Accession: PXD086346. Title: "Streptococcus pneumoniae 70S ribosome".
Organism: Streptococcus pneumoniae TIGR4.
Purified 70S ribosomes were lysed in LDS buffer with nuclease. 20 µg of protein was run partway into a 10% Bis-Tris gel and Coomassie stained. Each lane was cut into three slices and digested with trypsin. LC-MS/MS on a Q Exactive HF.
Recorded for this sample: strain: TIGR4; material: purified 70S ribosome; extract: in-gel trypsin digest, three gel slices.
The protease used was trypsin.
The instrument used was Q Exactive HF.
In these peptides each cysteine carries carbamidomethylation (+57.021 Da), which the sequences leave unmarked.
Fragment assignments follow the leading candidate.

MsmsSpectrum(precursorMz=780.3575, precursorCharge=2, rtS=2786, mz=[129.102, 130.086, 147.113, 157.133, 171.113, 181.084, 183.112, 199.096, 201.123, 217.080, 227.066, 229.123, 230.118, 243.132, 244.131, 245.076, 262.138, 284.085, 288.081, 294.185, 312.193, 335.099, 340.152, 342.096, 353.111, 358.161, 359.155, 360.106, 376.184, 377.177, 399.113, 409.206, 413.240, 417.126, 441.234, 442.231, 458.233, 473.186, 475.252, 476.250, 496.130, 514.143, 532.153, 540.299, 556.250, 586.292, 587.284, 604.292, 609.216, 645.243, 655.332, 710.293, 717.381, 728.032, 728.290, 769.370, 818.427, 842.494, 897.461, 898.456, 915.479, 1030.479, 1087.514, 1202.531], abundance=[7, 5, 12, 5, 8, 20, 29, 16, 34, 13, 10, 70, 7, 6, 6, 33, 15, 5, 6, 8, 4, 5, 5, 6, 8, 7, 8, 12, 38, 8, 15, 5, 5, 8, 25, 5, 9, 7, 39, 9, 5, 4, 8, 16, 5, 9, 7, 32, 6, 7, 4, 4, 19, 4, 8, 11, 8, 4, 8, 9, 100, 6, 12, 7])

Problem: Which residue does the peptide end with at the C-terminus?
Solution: K, lysine.

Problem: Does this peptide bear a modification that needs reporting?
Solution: Yes (deamidation on N4).

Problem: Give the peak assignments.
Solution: 129.102 = y1-H2O; 130.086 = y1-NH3; 147.113 = y1; 201.123 = a2; 217.080 = internal DE-CO; 227.066 = internal DE-H2O; 243.132 = internal LE; 244.131 = y2-H2O; 245.076 = internal DE; 262.138 = y2; 288.081 = internal N(+0.98)GD; 312.193 = internal PTL; 340.152 = b3-H2O; 342.096 = internal DEN(+0.98)-H2O; 358.161 = b3; 359.155 = y3-NH3; 360.106 = internal DEN(+0.98); 376.184 = y3; 417.126 = internal DEN(+0.98)G; 441.234 = internal PTLE; 473.186 = b4; 475.252 = y4; 540.299 = internal PTLEV; 586.292 = y5-H2O; 604.292 = y5; 645.243 = b6; 717.381 = y6; 818.427 = y7; 897.461 = y8-H2O; 898.456 = y8-NH3; 915.479 = y8; 1087.514 = y10

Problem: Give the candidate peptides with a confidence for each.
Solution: LDEN(+0.98)GDPTLEVNDK
Posterior probability: 99%

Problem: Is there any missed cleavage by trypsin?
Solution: Count: 0.